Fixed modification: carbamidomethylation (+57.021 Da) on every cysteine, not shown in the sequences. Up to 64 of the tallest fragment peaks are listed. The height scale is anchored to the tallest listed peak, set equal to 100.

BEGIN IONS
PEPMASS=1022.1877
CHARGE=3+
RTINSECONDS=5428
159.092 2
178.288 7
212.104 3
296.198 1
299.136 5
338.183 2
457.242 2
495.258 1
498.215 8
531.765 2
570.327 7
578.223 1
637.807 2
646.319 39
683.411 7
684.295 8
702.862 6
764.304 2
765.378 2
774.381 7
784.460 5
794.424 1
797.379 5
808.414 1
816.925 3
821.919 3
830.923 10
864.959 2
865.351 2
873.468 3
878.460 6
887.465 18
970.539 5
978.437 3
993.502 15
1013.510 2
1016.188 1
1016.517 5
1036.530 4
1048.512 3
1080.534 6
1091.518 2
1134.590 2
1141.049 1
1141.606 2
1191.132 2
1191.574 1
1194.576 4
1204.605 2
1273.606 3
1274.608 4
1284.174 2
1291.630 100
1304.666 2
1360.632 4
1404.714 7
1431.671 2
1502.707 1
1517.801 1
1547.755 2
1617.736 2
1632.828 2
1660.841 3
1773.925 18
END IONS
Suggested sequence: KQEAILTWGNYQDLLPNSPVLWCYR
Estimated probability: 99%
Chemical formula: C141H210N36O39S
Monoisotopic mass: 3063.5277 Da
Precursor mass error: +4.4 ppm
Explained intensity: 87%
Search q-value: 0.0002
Protein: Trehalose-6-phosphate hydrolase (treC, P28904)
Protein's organism: Escherichia coli
Explained peaks: {"1291.630": "y10", "646.319": "y10++", "1773.925": "b15", "887.465": "b15++", "993.502": "y7", "830.923": "b14++", "684.295": "y4", "498.215": "y3", "683.411": "b6", "1404.714": "y11", "774.381": "b13++", "570.327": "b5", "878.460": "b15-H2O++", "1080.534": "y8", "702.862": "y11++", "797.379": "y5", "970.539": "b8", "784.460": "b7", "1016.517": "p-NH3+++", "299.136": "int PNS", "1274.608": "y10-NH3", "1194.576": "y9", "1036.530": "b18++", "821.919": "b14-H2O++", "1660.841": "b14", "212.104": "int PN", "1547.755": "b13", "457.242": "b4", "1284.174": "b22++", "1632.828": "y13", "1141.606": "b10", "531.765": "y8-H2O++", "1134.590": "b20++", "637.807": "y10-NH3++", "159.092": "imm(W)", "1191.132": "b21++", "1304.666": "b11", "338.183": "y2", "765.378": "b13-H2O++", "1141.049": "y18++", "1191.574": "y19++", "1016.188": "p-H2O+++", "1517.801": "y12", "495.258": "int PNSPV"}

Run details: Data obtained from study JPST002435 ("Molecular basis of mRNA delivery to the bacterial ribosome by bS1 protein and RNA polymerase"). This one is from Escherichia coli. The sample: fraction: peptide SEC fraction 8. The digest was prepared with trypsin. Instrument used: Orbitrap Fusion Lumos. Fragmentation used: HCD.